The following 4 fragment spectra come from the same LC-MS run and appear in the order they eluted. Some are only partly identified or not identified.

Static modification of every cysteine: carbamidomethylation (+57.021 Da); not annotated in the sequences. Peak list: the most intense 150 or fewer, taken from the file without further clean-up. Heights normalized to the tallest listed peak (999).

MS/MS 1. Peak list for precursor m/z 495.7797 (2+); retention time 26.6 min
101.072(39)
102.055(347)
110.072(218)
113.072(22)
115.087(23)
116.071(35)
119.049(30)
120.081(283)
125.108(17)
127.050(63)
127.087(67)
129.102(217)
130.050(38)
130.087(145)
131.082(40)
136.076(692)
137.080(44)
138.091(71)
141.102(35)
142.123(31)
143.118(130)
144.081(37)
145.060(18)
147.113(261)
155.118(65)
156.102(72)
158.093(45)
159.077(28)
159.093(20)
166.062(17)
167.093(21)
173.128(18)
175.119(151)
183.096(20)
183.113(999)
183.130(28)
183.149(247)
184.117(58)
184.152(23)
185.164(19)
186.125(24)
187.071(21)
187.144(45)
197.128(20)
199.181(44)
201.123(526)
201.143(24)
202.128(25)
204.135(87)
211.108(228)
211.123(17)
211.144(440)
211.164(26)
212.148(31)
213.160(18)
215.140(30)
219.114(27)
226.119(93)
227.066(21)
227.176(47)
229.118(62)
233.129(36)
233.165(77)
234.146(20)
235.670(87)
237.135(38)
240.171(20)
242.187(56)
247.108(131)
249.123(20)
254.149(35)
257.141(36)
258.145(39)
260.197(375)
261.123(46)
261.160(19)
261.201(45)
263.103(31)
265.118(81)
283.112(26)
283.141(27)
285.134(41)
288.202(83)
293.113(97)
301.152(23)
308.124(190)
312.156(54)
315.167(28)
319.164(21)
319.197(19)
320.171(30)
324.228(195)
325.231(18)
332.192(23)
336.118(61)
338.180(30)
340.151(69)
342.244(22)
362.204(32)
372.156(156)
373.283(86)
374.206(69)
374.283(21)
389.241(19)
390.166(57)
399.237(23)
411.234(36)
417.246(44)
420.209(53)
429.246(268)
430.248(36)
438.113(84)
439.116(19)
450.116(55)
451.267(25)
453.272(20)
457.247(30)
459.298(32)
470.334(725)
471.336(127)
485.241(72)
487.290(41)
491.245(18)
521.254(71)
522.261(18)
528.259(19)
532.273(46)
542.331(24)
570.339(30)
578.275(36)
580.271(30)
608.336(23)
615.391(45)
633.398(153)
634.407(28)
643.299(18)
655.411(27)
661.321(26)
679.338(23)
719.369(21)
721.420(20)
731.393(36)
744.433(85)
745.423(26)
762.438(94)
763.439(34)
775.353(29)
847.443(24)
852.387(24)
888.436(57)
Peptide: EVEYPLLK
Probability: 0.98
Calculated monoisotopic mass: 989.5433 Da | Neutral mass: 989.545 Da
Fragment ions: 470.334 = y_4 | 136.076 = imm Y | 201.123 = a_2 | 260.197 = y_2 | 102.055 = a_1 | 147.113 = y_1 | 211.108 = b_2-H2O | 129.102 = y_1-H2O | 324.228 = internal PLL | 372.156 = internal EYP-H2O | 633.398 = y_5 | 130.087 = y_1-NH3 | 471.336 = y_4 iso1 | 762.438 = y_6 | 235.670 = y_4++ | 373.283 = y_3 | 744.433 = y_6-H2O | 340.151 = b_3-H2O | 374.206 = internal YPL | 229.118 = b_2 | 390.166 = internal EYP | 242.187 = y_2-H2O | 261.201 = y_2 iso1 | 137.080 = imm Y iso1 | 487.290 = internal YPLL | 763.439 = y_6 iso1 | 634.407 = y_5 iso1 | 202.128 = a_2 iso1 | 374.283 = y_3 iso1 | 325.231 = internal PLL iso1
Apparently also in the isolation window: LTVHFINEDEIR (3+), giving 175.119 = y_1 | 215.140 = b_2 | 288.202 = y_2 | 417.246 = y_3 | 451.267 = b_4 | 532.273 = y_4 | 775.353 = y_6

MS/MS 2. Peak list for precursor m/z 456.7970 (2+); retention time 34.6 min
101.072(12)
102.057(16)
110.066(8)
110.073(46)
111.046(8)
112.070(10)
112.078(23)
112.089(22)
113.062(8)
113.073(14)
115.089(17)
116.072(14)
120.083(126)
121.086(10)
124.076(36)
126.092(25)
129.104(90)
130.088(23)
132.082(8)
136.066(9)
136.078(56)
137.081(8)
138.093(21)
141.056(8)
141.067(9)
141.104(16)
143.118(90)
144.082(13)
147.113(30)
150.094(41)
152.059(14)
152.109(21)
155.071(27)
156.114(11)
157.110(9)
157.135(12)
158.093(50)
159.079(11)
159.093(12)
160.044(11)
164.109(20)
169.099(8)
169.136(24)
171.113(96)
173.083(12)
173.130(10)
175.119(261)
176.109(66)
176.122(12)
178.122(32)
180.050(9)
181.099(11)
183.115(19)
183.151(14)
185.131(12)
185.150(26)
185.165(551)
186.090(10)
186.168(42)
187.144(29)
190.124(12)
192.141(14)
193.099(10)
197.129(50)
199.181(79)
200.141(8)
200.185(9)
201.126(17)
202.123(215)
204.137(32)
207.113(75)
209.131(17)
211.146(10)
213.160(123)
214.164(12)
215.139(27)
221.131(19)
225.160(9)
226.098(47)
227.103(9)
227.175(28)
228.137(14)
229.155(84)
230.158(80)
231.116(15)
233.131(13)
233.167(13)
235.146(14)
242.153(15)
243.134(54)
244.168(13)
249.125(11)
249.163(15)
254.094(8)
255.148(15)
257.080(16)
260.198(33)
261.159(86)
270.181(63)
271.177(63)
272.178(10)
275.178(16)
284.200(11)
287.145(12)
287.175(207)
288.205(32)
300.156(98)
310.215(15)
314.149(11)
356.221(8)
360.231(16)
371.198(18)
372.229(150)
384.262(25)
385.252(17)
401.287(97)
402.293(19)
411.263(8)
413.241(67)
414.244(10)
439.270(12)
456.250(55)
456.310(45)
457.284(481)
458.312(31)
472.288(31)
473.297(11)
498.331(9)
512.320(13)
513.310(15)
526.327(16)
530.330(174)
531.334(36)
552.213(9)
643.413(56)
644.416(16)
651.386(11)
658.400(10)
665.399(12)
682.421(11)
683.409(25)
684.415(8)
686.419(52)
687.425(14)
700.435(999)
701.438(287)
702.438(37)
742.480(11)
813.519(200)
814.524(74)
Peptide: VLGIELIR
Probability: 0.99
Calculated monoisotopic mass: 911.5804 Da | Neutral mass: 911.579 Da
Fragment ions: 700.435 = y_6 | 185.165 = a_2 | 701.438 = y_6 iso1 | 175.119 = y_1 | 813.519 = y_7 | 530.330 = y_4 | 213.160 = b_2 | 300.156 = internal GIE | 401.287 = y_3 | 171.113 = internal LG | 143.118 = internal LG-CO | 199.181 = internal LI-CO | 814.524 = y_7 iso1 | 413.241 = internal LGIE | 270.181 = b_3 | 271.177 = y_2-NH3 | 643.413 = y_5 | 243.134 = internal IE | 158.093 = y_1-NH3 | 186.168 = a_2 iso1 | 702.438 = y_6 iso2 | 531.334 = y_4 iso1 | 288.205 = y_2 | 227.175 = internal LI | 215.139 = internal IE-CO | 683.409 = y_6-NH3 | 384.262 = y_3-NH3 | 402.293 = y_3 iso1 | 644.416 = y_5 iso1 | 512.320 = y_4-H2O | 176.122 = y_1 iso1 | 214.164 = b_2 iso1 | 682.421 = y_6-H2O | 272.178 = y_2-NH3 iso1 | 414.244 = internal LGIE iso1 | 200.185 = internal LI-CO iso1 | 157.110 = y_1-H2O | 684.415 = y_6-NH3 iso1

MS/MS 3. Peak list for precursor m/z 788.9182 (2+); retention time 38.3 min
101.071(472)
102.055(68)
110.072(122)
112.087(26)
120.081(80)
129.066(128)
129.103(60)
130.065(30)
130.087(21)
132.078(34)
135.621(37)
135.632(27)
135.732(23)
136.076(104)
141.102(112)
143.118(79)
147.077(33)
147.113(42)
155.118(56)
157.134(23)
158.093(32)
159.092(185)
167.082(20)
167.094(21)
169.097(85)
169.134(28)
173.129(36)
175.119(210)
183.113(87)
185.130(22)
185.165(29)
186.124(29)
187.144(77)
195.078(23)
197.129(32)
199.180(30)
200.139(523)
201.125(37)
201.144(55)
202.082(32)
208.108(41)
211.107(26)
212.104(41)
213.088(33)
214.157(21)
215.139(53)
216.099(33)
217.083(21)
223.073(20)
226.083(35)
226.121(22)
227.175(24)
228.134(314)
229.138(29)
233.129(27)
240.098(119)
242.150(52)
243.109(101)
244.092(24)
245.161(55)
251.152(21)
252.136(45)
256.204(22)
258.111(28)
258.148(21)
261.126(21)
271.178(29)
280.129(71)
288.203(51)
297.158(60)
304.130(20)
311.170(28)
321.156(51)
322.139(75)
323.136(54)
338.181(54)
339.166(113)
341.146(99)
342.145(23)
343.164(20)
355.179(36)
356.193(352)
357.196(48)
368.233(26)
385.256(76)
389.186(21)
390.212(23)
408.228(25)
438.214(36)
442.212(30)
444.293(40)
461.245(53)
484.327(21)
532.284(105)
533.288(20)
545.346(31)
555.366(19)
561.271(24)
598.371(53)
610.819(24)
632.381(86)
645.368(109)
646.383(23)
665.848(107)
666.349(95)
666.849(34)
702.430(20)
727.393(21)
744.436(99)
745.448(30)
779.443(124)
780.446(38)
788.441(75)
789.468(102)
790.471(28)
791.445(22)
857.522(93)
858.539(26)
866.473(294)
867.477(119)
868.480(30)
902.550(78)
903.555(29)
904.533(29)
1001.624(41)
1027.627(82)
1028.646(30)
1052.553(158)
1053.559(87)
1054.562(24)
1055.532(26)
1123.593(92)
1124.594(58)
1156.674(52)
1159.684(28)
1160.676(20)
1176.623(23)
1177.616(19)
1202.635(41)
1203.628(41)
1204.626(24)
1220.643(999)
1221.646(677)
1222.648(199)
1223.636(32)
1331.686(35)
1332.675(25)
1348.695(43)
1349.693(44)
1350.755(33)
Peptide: NLQPAWSFSTGVLR with an M+1 precursor
Probability: 0.90
Calculated monoisotopic mass: 1574.8205 Da | Neutral mass: 1575.822 Da (M+1 peak)
Fragment ions: 1220.643 = y_11 | 1221.646 = y_11 iso1 | 200.139 = a_2 | 101.071 = imm Q | 356.193 = b_3 | 228.134 = b_2 | 866.473 = y_8 | 175.119 = y_1 | 1222.648 = y_11 iso2 | 159.092 = imm W | 1052.553 = y_9 | 779.443 = y_7 | 867.477 = y_8 iso1 | 339.166 = b_3-NH3 | 141.102 = internal PA-CO | 665.848 = y_12-H2O++ | 666.349 = y_12-H2O++ iso1 | 1123.593 = y_10 | 1053.559 = y_9 iso1 | 169.097 = internal PA | 120.081 = imm F | 322.139 = internal SFS | 297.158 = internal QPA | 1124.594 = y_10 iso1 | 201.144 = a_2 iso1 | 338.181 = b_3-H2O | 242.150 = internal LQ | 288.203 = y_2 | 357.196 = b_3 iso1 | 1349.693 = y_12 iso1 | 1348.695 = y_12 | 1203.628 = y_11-H2O iso1 | 1202.635 = y_11-H2O | 444.293 = y_4 | 780.446 = y_7 iso1 | 355.179 = internal PAW | 1331.686 = y_12-NH3 | 666.849 = y_12-H2O++ iso2 | 158.093 = y_1-NH3 | 545.346 = y_5 | 868.480 = y_8 iso2 | 442.212 = internal PAWS | 229.138 = b_2 iso1 | 271.178 = y_2-NH3 | 112.087 = imm R-NH3 | 211.107 = b_2-NH3 | 610.819 = y_11++ | 1204.626 = y_11-H2O iso2 | 1054.562 = y_9 iso2 | 226.121 = internal QP | 214.157 = internal LQ-CO | 304.130 = internal SFS-H2O

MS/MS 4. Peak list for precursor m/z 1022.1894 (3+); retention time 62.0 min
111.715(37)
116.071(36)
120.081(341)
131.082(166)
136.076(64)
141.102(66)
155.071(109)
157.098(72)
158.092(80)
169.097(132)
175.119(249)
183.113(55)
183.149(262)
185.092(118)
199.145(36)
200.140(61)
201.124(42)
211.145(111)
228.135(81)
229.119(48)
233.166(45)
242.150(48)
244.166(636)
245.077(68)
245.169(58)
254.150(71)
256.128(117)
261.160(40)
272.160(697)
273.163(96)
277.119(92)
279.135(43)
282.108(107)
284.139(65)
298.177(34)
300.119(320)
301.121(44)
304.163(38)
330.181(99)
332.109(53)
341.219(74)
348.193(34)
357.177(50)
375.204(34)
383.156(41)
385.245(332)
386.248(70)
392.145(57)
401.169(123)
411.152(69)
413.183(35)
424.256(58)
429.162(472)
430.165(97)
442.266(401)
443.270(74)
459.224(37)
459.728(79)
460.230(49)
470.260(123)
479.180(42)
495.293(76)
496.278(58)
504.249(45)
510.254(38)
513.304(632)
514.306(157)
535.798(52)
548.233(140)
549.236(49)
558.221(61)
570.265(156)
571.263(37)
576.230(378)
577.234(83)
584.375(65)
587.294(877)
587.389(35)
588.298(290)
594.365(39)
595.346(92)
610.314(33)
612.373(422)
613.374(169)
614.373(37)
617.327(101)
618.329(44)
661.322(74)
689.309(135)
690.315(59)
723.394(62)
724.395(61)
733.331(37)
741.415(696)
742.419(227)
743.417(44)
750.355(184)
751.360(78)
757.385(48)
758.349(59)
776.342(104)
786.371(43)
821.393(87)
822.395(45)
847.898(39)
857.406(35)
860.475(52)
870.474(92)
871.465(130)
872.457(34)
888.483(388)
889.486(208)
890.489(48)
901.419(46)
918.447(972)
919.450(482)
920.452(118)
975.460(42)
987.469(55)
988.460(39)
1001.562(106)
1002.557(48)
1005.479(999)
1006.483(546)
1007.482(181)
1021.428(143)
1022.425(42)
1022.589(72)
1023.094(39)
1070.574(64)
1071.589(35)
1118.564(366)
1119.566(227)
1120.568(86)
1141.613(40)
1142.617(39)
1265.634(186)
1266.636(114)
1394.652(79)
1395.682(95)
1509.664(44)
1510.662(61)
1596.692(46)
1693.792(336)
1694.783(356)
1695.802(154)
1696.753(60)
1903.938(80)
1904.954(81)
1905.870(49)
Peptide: no peptide assigned
Neutral mass: 3063.546 Da

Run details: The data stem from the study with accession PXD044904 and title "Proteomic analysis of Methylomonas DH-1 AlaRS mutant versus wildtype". The sample was prepared from Methylomonas sp. Conditions of this sample: strain: DH-1; material: cells; medium: nitrate mineral salts medium with 20% methane. Proteins were digested with trypsin. Instrument: Q Exactive Plus, HCD.